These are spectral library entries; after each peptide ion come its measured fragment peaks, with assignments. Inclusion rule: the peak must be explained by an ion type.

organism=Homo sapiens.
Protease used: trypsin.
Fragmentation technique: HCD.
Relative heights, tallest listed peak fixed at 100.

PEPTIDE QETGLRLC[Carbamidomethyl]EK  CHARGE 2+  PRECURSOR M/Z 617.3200
101.071=6% (a1)
102.055=5% (imm(E))
129.102=19% (y1-H2O)
130.086=14% (y1-NH3)
133.043=4% (imm(C(cam)))
147.112=17% (y1)
230.113=14% (a2)
240.097=13% (b2-H2O)
241.081=8% (b2-NH3)
258.108=8% (b2)
258.144=10% (y2-H2O)
276.154=6% (y2)
342.128=4% (b3-NH3)
399.150=5% (b4-NH3)
436.184=8% (y3)
438.241=3% (y7++)
488.764=13% (y8++)
535.256=8% (b9-H2O++)
544.261=13% (b9++)
549.267=5% (y4)
553.286=4% (y9++)
608.309=65% (p-H2O++)
608.804=100% (p-NH3++)
668.334=10% (b6-NH3)
688.342=4% (y5-NH3)
705.369=8% (y5)
781.418=7% (b7-NH3)
818.452=4% (y6)
858.450=4% (y7-NH3)
875.474=18% (y7)
941.447=9% (b8-NH3)
958.501=4% (y8-H2O)
959.494=5% (y8-NH3)
976.521=48% (y8)
1059.519=3% (a9)
1070.490=13% (b9-NH3)
1087.518=8% (b9)
1105.558=10% (y9)
ID confidence: 0.90

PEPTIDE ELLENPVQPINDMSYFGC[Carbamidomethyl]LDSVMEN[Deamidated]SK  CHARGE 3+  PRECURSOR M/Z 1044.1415
104.052=14% (imm(M))
120.080=54% (imm(F))
129.101=14% (y1-H2O)
130.085=8% (y1-NH3)
133.042=11% (imm(C(cam)))
136.075=85% (imm(Y))
147.112=32% (y1)
169.133=15% (int. PV-CO)
183.148=27% (int. PI-CO)
197.127=13% (int. PV)
211.144=7% (int. PI)
215.137=20% (a2)
230.075=9% (int. ND)
234.143=100% (y2)
243.132=55% (b2)
244.091=13% (int. EN)
261.088=8% (int. ME)
311.169=9% (int. NPV)
325.185=74% (int. PVQ)
338.205=17% (b3-H2O)
349.170=68% (y3)
356.216=18% (b3)
357.174=26% (int. LEN)
439.227=25% (int. NPVQ)
440.211=67% (int. ENPV)
460.202=11% (y4-H2O)
478.212=27% (y4)
485.258=14% (b4)
571.247=9% (int. PINDM)
581.290=10% (b5-H2O)
582.267=8% (b5-NH3)
591.236=9% (y5-H2O)
599.299=31% (b5)
609.251=53% (y5)
658.280=13% (int. PINDMS)
708.314=12% (y6)
795.352=21% (y7)
795.418=23% (b7)
910.375=38% (y8)
923.477=74% (b8)
1023.453=17% (y9)
1133.606=9% (b10)
1134.616=9% (b10 13C)
1183.488=13% (y10)
1240.509=39% (y11)
1241.509=48% (y11 13C)
1387.575=14% (y12)
ID confidence: 0.99

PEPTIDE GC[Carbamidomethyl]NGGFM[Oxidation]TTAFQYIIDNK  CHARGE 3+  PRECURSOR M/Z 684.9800
190.065=6% (a2)
191.118=18% (int. AF-CO)
218.059=34% (b2)
219.113=22% (int. AF)
244.129=7% (y2-NH3)
249.158=18% (int. YI-CO)
261.156=57% (y2)
276.134=28% (int. FQ)
277.155=8% (int. YI)
376.184=54% (y3)
438.234=7% (y7-H2O++)
489.267=66% (y4)
576.189=7% (b6-NH3)
602.351=65% (y5)
765.414=100% (y6)
875.452=7% (y7-H2O)
876.441=31% (y7-NH3)
893.468=40% (y7)
995.376=14% (b10-H2O)
996.359=16% (b10-NH3)
1013.380=15% (b10)
1040.539=60% (y8)
1111.571=32% (y9)
1212.610=8% (y10)
1288.521=5% (b12)
1313.665=6% (y11)
ID confidence: 0.99

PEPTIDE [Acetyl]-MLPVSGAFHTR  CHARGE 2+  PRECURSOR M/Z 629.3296
120.082=4% (imm(F))
146.065=2% (a1)
169.135=41% (int. PV-CO)
174.060=4% (b1)
175.121=4% (y1)
183.151=2% (int. LP-CO)
187.109=1% (int. VS)
197.130=21% (int. PV)
211.146=4% (int. LP)
276.169=4% (y2)
284.163=10% (int. PVS)
287.145=12% (b2)
310.214=2% (int. LPV)
384.194=5% (b3)
388.199=10% (y7++)
412.222=3% (int. PVSGA)
413.230=6% (y3)
437.734=5% (y8++)
477.255=11% (y9-H2O++)
486.261=60% (y9++)
542.803=9% (y10++)
560.299=9% (y4)
631.336=5% (y5)
688.358=25% (y6)
757.385=4% (y7-H2O)
758.361=4% (y7-NH3)
775.391=100% (y7)
856.457=1% (y8-H2O)
874.461=28% (y8)
953.503=3% (y9-H2O)
954.493=5% (y9-NH3)
971.514=90% (y9)
1084.597=2% (y10)
ID confidence: 0.99